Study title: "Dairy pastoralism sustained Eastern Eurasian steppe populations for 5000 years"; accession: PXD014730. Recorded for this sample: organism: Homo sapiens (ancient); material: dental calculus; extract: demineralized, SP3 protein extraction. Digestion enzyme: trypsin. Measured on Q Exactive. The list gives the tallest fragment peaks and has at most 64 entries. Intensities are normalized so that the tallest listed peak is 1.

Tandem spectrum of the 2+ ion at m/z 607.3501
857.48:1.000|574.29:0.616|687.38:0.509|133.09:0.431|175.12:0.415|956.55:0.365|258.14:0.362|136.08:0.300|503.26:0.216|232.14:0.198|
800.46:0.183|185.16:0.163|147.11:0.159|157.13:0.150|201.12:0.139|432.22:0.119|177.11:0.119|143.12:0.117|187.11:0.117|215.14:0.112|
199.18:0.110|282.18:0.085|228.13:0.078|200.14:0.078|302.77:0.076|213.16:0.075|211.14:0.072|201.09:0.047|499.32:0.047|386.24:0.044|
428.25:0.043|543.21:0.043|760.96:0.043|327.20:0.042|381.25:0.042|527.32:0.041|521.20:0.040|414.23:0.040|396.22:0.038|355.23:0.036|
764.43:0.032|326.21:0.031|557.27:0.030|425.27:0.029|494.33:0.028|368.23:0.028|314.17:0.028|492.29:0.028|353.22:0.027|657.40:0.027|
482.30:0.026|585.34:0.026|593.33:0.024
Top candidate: SGIVGLLAAAEGR (0.99)
Modified residues: none
Elemental formula: C52H92N16O17
Error: +2.5 ppm
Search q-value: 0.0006
Observed mass: 1212.686 Da
Residues whose order the peaks leave open: S1-I3, A10-E11
Annotated peaks:
857.48:1.000 (y9)|574.29:0.616 (y6)|687.38:0.509 (y7)|133.09:0.431 (?)|175.12:0.415 (y1)|956.55:0.365 (y10)|258.14:0.362 (b3)|136.08:0.300 (?)|503.26:0.216 (y5)|232.14:0.198 (y2)|
800.46:0.183 (y8)|185.16:0.163 (int. IV-CO)|147.11:0.159 (?)|157.13:0.150 (?)|201.12:0.139 (?)|432.22:0.119 (y4)|177.11:0.119 (?)|143.12:0.117 (?)|187.11:0.117 (?)|215.14:0.112 (?)|
199.18:0.110 (?)|282.18:0.085 (?)|228.13:0.078 (?)|200.14:0.078 (?)|302.77:0.076 (?)|213.16:0.075 (int. IV)|211.14:0.072 (?)|201.09:0.047 (int. AE)|499.32:0.047 (a6)|386.24:0.044 (a5)|
428.25:0.043 (?)|543.21:0.043 (?)|760.96:0.043 (?)|327.20:0.042 (int. GIVG)|381.25:0.042 (?)|527.32:0.041 (b6)|521.20:0.040 (?)|414.23:0.040 (b5)|396.22:0.038 (b5-H2O)|355.23:0.036 (int. GLLA)|
764.43:0.032 (?)|326.21:0.031 (?)|557.27:0.030 (y6-NH3)|425.27:0.029 (?)|494.33:0.028 (?)|368.23:0.028 (?)|314.17:0.028 (?)|492.29:0.028 (?)|353.22:0.027 (?)|657.40:0.027 (?)|
482.30:0.026 (?)|585.34:0.026 (?)|593.33:0.024 (?)